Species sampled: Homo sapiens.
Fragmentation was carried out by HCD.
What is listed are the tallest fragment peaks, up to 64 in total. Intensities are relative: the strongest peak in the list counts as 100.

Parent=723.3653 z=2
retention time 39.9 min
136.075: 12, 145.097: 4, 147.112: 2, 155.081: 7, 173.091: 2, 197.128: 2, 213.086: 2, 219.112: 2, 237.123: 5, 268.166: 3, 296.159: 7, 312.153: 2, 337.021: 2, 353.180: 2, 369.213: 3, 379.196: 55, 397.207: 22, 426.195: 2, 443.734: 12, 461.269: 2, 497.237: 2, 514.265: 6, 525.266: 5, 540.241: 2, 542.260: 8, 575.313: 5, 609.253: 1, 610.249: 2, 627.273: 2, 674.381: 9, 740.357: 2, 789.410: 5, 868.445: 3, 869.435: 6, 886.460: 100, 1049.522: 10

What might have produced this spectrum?
[Gln->pyro-Glu]-QLATYPDVNNSIK
P(correct): 99%

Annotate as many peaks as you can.
147.112: y1 +K | 461.269: y4 +NSI | 575.313: y5 +N | 674.381: y6 +V | 789.410: y7 +D | 886.460: y8 +P | 443.734: y8++ | 1049.522: y9 +Y | 525.266: y9++ | 296.159: b3 +[Gln->pyro-Glu]-QLA | 397.207: b4 +T | 868.445: y8-H2O | 869.435: y8-NH3 | 379.196: b4-H2O | 542.260: b5-H2O | 197.128: a2 | 268.166: a3 | 369.213: a4 | 145.097: internal AT-CO | 155.081: internal AT-H2O | 173.091: internal AT | 213.086: internal PD | 312.153: internal PDV | 426.195: internal PDVN | 540.241: internal PDVNN | 627.273: internal PDVNNS | 136.075: imm(Y)